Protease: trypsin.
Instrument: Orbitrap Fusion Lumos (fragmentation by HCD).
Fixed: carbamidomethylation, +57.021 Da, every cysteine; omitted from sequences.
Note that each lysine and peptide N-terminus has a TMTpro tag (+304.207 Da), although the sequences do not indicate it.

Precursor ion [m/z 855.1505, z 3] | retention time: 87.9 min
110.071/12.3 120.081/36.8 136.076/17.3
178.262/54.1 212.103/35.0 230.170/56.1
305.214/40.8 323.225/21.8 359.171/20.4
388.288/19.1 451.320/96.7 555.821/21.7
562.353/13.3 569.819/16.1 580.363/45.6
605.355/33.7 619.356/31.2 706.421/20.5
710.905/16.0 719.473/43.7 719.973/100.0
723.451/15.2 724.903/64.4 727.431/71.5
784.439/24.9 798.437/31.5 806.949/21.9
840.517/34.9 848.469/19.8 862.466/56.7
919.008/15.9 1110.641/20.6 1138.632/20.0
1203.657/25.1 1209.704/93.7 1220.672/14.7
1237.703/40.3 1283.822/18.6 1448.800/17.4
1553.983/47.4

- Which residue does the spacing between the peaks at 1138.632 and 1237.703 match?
  Here the gap is 99.071, a match for valine (V) with its residue mass of 99.068.

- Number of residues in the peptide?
  It contains 17 residues.

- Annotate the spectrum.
  120.081  immonium F
136.076  immonium Y
212.103  int(PN)
305.214  tag ion
359.171  int(PNF)
451.320  y1
562.353  y2-H2O
569.819  b8^2
580.363  y2
619.356  b9^2
706.421  b3-NH3
723.451  b3
724.903  b11^2
727.431  y3
798.437  b12^2
840.517  y4
862.466  b13^2
919.008  b14^2
1110.641  a8
1138.632  b8
1209.704  a9
1220.672  b9-NH3
1237.703  b9
1448.800  b11

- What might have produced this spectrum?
  YVRPGGGFVPNFQLFEK, very high

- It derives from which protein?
  Glutathione peroxidase 3 (Gpx3, P46412), residues 121 to 137.

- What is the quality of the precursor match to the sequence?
  Referenced to the computed m/z of 855.1487, the error is +2.1 ppm.

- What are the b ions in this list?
  b3, b8, b9, b11, b12, b13 and b14.